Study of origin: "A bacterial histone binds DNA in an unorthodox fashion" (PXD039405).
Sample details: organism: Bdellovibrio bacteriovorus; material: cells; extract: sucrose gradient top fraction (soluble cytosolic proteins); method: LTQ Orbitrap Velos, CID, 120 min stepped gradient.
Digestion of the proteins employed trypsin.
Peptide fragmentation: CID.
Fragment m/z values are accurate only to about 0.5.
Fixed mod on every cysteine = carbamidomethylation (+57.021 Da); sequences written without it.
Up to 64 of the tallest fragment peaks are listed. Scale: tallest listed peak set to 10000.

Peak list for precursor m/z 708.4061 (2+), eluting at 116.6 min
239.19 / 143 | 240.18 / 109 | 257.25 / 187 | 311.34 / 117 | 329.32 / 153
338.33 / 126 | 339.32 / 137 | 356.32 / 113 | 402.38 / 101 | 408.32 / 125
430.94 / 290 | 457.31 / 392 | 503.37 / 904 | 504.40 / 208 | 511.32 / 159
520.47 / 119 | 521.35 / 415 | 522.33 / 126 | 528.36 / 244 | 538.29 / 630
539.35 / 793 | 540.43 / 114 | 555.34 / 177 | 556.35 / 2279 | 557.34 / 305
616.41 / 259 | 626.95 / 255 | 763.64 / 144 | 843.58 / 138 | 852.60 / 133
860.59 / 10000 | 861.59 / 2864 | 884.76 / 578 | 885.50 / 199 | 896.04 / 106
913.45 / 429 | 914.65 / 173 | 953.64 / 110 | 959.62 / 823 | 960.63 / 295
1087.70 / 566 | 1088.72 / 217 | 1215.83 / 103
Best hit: SIQQVPFITLNR [high]
Mods: none | Calculated monoisotopic mass: 1414.7932 Da | Precursor mass error: +3.1 ppm | Explained intensity: 84% | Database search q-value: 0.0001 | Measured neutral mass: 1414.798 Da
Fragment matches:
503.37  y4
616.41  y5
860.59  y7
430.94  y7^2
959.62  y8
1087.70  y9
457.31  b4
556.35  b5
913.45  b8
538.29  b5-H2O
539.35  b5-NH3
528.36  a5
504.40  y4 isotope
540.43  b5-NH3 isotope
557.34  b5 isotope
861.59  y7 isotope
914.65  b8 isotope
960.63  y8 isotope
1088.72  y9 isotope